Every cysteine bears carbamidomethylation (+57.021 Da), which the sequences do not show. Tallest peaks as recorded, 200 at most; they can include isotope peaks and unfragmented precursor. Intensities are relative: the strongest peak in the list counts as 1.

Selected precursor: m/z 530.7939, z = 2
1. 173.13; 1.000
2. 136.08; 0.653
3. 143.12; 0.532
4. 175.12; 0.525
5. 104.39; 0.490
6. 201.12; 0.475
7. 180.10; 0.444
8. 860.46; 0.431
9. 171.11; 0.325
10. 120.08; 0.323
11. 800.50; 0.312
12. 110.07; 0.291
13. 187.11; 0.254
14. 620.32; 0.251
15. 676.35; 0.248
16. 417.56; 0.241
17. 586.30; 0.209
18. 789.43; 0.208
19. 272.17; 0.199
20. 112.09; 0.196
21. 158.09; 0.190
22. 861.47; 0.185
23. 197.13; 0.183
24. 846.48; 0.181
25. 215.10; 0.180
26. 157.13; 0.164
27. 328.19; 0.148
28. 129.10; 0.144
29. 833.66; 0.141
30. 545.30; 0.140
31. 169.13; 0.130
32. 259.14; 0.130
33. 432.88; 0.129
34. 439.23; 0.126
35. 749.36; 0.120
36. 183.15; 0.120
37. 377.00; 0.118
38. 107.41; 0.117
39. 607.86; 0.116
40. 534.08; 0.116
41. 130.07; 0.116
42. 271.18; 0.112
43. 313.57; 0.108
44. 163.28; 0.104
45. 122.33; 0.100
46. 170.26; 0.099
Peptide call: SIALMAEGLR, 0.99
Formula: C45H81N13O14S | Monoisotopic mass: 1059.5747 Da | Error: -1.3 ppm | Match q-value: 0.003 | Organism: Bordetella bronchiseptica | Order not shown by the fragments: S1-I2, A6-L9
Peak annotations:
ion	m/z
y1+ +R	175.12
y5+	545.30
y6+ +M	676.35
y7+ +L	789.43
y8+ +A	860.46
b2+ +SI	201.12
y1-NH3+	158.09
y2-NH3+	271.18
a2+	173.13
immonium R-NH3	112.09
y8+ M+1	861.47

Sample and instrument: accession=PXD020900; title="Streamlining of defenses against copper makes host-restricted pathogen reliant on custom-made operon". Derived from Bordetella bronchiseptica. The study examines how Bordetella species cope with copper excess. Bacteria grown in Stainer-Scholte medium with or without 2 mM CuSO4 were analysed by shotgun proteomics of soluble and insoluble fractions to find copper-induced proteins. Conditions of this sample: material: cells; medium: Stainer-Scholte medium. Cleaved with trypsin. MS/MS acquired on Q Exactive.